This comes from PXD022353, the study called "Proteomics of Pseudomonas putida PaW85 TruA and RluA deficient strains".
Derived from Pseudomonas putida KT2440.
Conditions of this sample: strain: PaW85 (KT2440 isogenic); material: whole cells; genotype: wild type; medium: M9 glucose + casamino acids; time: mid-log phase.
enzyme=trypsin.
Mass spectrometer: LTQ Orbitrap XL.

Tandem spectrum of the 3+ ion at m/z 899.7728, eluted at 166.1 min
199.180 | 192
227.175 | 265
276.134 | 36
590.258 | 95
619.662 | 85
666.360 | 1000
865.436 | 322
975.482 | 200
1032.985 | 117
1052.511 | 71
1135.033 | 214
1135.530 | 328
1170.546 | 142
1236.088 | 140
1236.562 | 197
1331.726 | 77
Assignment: ILMAGFDGYPGEDPRNADTNKLFR
Confidence: 90%
PTMs: none
Monoisotopic mass: 2696.3017 Da
Precursor error: -1.9 ppm
Intensity explained: 87%
From protein: Aldolase/synthase (PP_1791, Q88LY5)
Taxon: Pseudomonas putida
Residues the ladder does not order: G5-F6, G8-Y9, P10-D13, P14-R24
Ion assignments:
y_11	1331.726
y_11++	666.360
y_15++	865.436
y_17++	975.482
y_18++	1032.985
y_20++	1135.033
y_21++	1170.546
y_22++	1236.088
b_2	227.175
a_2	199.180
int. AGF	276.134
y_20++ iso1	1135.530